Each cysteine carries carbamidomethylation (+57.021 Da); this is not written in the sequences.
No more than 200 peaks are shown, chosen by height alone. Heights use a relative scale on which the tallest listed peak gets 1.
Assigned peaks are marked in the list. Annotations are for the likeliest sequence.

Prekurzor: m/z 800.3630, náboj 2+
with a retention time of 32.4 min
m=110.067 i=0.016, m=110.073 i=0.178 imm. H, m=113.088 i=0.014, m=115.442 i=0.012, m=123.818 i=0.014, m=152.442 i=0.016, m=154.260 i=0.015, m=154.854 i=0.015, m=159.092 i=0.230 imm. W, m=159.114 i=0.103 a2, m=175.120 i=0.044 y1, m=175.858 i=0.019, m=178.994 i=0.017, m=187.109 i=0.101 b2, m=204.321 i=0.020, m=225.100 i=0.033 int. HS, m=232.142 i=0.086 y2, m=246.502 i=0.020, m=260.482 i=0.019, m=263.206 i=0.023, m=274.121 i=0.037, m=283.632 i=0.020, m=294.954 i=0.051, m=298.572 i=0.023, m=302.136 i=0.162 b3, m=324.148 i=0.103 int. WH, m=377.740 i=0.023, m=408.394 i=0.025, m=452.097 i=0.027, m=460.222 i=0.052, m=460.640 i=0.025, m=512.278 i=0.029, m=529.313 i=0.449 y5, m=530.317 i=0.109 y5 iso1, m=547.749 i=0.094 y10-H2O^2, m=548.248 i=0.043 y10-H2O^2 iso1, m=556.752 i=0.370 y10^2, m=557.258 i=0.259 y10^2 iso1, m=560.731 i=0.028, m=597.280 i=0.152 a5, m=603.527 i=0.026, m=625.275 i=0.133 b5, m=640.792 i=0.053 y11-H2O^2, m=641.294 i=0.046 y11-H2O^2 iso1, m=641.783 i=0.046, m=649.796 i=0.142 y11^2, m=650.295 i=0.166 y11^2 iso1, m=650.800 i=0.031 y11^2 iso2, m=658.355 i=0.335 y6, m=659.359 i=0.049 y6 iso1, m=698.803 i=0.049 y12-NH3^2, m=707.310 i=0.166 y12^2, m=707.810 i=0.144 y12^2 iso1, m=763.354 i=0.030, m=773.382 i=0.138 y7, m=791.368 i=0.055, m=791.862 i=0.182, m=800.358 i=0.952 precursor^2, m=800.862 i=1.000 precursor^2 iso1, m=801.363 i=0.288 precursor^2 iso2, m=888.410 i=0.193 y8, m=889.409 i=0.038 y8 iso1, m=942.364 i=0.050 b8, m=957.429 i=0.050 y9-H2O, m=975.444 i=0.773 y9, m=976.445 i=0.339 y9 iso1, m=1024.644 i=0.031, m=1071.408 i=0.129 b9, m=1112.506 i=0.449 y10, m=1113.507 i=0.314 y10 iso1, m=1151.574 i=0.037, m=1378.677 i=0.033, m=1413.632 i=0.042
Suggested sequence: SVDWHSDDEPSLGR (99%)
Formula: C67H98N20O26
Theoretical neutral mass: 1598.6961 Da
Backbone bonds with an ion: 10 of 13
Protein match: Alpha-ketoglutarate-dependent dioxygenase alkB homolog 3 (ALKBH3, Q96Q83)
Taxon: Homo sapiens
Precursor neutral mass: 1598.711 Da
Order not fixed by the main ion series: S1-V2, P10-L12

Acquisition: The biological source of the sample is Homo sapiens. Fragmented by HCD.